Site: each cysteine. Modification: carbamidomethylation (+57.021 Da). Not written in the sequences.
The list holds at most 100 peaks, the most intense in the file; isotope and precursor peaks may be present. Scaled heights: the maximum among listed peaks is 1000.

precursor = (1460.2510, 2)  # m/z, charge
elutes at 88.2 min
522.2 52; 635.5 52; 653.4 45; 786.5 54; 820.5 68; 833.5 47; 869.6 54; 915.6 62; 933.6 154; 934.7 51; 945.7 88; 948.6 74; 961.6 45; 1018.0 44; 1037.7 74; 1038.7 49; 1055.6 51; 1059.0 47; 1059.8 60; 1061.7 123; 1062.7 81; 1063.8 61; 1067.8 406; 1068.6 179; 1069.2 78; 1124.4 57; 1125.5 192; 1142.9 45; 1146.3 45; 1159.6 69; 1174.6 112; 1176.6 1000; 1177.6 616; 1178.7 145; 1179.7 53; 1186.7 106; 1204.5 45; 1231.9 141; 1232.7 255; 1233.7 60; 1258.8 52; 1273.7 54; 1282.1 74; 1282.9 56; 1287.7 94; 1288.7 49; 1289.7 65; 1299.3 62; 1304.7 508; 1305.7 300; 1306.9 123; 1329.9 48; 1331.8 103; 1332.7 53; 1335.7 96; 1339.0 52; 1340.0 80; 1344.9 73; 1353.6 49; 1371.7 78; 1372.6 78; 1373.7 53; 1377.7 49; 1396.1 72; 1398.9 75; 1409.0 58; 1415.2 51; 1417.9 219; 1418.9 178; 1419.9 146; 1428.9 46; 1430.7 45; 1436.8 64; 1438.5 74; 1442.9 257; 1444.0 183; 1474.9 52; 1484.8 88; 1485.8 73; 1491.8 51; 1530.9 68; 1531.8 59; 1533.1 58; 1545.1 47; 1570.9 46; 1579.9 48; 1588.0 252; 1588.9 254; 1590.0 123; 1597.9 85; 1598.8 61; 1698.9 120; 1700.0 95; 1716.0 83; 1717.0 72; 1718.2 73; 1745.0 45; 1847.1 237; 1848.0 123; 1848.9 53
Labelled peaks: 1176.6 -> y10; 1177.6 -> y10 13C; 1304.7 -> y11; 1067.8 -> y18^2+; 1305.7 -> y11 13C; 1588.9 -> y14 13C; 1588.0 -> y14; 1847.1 -> y16; 1417.9 -> y12; 1125.5 -> y19^2+; 1418.9 -> y12 13C; 1848.0 -> y16 13C; 1061.7 -> y9-H2O; 1698.9 -> y15-NH3; 1186.7 -> b10-H2O; 1700.0 -> y15-NH3 13C; 1287.7 -> y11-NH3; 1484.8 -> b13-H2O; 1597.9 -> b14-H2O; 1716.0 -> y15; 1062.7 -> y9-H2O 13C; 1372.6 -> b12-NH3; 1371.7 -> b12-H2O; 1717.0 -> y15 13C; 1159.6 -> y10-NH3; 1530.9 -> y13; 1531.8 -> y13 13C; 869.6 -> b8-H2O; 786.5 -> b7; 1373.7 -> b12-NH3 13C; 1055.6 -> b9-H2O; 1288.7 -> y11-NH3 13C; 1570.9 -> y14-NH3; 1204.5 -> b10; 653.4 -> b6-H2O; 961.6 -> y8-NH3
Peptide call: EEVVTIDTWMQGLLKPTCLYGQLPK - 99%
Chemical formula: C132H211N31O39S2 | Monoisotopic mass: 2918.4922 Da | Mass error: -1.6 ppm | Share of listed intensity explained: 55% | Cleavages seen: 9 of 24 | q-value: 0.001 | Observed mass: 2918.487 Da

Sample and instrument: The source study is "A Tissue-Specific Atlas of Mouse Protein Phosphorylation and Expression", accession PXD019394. Organism(s): Mus musculus. Conditions of this sample: run type: fraction series; material: brain; extract: whole proteome, in-gel tryptic digest; fraction: 11. The enzyme used for digestion was trypsin. Note that the data were acquired on LTQ Orbitrap with CID fragmentation. Expect fragment mass errors of up to 0.5 m/z.